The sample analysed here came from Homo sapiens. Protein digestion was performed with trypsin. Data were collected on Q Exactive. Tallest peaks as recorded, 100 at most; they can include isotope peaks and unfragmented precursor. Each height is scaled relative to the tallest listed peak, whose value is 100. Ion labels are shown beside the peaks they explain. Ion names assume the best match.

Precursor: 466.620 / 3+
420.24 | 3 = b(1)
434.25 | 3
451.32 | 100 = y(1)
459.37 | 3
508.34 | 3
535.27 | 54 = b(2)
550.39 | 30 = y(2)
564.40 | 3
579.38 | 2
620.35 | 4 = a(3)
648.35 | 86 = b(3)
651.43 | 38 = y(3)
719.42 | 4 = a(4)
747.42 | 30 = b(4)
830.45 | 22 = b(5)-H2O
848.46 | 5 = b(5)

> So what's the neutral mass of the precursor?
1396.838 Da. Working: subtract the proton mass 1.00728 from the m/z, then multiply by 3.

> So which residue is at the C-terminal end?
Lysine, K.

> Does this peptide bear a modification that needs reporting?
Yes. Modification entry: a TMTpro tag on the N-terminus and a TMTpro tag on K7.

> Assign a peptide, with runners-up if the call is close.
[+304.2071]-DDLVTVK[+304.2071] (99%)

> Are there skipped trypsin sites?
No site was missed.

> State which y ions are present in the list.
y1, y2 and y3.

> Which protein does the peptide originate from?
Dihydrolipoyllysine-residue succinyltransferase component of 2-oxoglutarate dehydrogenase complex, mitochondrial (DLST, P36957), residues 68 to 74.

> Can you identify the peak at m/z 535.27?
It is b(2) at m/z 535.27: the first 2 residues (DD), charge 1+.